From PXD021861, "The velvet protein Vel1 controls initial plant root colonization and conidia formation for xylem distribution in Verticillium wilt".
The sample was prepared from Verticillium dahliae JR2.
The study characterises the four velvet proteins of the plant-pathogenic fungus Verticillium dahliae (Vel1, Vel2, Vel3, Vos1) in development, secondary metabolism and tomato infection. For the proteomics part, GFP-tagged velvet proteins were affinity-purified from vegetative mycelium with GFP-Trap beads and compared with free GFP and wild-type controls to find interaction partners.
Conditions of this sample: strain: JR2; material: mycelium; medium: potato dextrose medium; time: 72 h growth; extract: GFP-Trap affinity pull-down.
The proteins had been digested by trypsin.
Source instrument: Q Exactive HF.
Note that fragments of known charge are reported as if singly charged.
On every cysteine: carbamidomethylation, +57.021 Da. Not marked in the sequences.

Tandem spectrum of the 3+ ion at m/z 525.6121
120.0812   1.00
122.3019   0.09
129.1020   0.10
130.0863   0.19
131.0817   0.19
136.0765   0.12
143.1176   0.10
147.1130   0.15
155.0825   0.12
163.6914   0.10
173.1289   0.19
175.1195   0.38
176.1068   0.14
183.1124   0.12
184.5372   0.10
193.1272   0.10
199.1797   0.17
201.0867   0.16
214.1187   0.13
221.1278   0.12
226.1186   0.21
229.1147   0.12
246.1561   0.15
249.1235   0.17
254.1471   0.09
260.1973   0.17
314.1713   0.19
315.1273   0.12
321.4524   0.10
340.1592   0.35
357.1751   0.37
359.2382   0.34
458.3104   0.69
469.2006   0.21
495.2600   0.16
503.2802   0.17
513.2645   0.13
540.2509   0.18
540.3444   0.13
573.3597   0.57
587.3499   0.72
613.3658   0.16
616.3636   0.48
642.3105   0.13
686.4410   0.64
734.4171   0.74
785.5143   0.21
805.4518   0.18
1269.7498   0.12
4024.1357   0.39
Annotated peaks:
ion	m/z
y1 +R	175.1195
y2 +A	246.1561
y3 +I	359.2382
y4 +V	458.3104
y5 +E	587.3499
y6 +F	734.4171
y7 +A	805.4518
b2 +EA	201.0867
b5 +VNV	513.2645
b6 +E	642.3105
b5-18	495.2600
int(VEQ)	357.1751
immonium F	120.0812
Match: EAVNVEQAFEVIAR, probability 99%
Intensity explained: 42% | Cleavages seen: 10 of 13 | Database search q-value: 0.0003